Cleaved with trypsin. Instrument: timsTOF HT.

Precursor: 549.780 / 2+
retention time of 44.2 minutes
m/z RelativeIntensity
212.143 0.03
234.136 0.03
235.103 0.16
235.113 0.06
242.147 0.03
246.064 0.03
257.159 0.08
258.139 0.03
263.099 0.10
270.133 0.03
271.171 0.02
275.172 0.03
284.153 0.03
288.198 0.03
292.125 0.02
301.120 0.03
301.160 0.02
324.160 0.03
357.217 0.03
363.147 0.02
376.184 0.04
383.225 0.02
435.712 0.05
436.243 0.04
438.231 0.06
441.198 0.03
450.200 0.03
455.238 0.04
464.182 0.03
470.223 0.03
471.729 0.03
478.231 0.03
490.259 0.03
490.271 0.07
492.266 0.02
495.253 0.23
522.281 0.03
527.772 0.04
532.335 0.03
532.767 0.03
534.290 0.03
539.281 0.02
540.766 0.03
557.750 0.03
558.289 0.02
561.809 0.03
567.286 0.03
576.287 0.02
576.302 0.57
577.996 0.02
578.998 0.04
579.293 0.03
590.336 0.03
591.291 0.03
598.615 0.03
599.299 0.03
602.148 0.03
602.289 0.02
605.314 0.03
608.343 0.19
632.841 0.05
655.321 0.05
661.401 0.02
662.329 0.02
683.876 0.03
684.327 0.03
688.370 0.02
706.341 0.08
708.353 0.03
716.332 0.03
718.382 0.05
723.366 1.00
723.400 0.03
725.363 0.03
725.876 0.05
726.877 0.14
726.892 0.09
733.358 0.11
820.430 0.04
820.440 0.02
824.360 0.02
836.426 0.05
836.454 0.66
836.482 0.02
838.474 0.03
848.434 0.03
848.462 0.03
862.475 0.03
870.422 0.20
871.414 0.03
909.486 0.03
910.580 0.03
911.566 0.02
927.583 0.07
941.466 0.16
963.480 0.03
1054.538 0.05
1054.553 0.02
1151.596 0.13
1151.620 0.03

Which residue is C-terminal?
K (lysine).

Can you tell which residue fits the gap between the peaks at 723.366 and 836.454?
Delta = 113.088; match: leucine or isoleucine (L/I) (residue mass 113.084).

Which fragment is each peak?
a2+ at 235.103; y2-H2O+ at 257.159; b2+ at 263.099; y2+ at 275.172; b3+ at 376.184; y3+ at 438.231; y4-NH3+ at 478.231; y8++ at 492.266; y4+ at 495.253; precursor-H2O++ at 540.766; y5+ at 608.343; y6-NH3+ at 706.341; y6+ at 723.366; y7+ at 836.454

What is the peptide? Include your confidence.
DFIDLGYQK - confident, 99%

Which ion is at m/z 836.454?
The peak at m/z 836.454 is assigned to y7+, which represents the last 7 residues (IDLGYQK), charge 1+.